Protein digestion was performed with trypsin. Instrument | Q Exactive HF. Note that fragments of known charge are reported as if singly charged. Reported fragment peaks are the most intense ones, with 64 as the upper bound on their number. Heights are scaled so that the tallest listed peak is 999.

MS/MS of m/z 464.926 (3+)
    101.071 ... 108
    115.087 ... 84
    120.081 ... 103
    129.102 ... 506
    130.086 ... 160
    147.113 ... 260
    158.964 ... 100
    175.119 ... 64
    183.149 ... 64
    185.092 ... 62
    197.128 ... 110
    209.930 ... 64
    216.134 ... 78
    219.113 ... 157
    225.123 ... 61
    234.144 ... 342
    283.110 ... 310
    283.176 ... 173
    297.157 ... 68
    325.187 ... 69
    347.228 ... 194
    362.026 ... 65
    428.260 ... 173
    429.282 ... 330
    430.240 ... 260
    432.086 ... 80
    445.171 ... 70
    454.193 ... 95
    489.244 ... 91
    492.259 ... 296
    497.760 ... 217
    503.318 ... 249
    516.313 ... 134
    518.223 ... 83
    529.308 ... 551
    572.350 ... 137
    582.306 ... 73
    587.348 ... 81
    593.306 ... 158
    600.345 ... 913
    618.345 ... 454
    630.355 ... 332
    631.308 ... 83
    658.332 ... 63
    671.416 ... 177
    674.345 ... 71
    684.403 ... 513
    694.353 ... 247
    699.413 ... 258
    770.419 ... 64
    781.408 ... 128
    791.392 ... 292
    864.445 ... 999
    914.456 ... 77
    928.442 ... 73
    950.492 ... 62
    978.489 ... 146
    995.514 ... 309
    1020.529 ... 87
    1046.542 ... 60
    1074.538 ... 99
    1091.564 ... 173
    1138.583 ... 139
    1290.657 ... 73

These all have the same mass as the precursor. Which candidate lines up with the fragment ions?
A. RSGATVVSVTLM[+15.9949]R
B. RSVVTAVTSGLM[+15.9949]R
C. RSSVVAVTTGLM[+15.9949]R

Answer: C
For the b and y ions, the match counts are 1 for A, 2 for B and 9 for C.

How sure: 99%
Peaks accounted for:
y1	175.119
y5^2	297.157
y4-CH4SO	428.260
b4	430.240
y4	492.259
b5	529.308
a6	572.350
y5	593.306
b6	600.345
y6-CH4SO	630.355
a7	671.416
y6	694.353
b7	699.413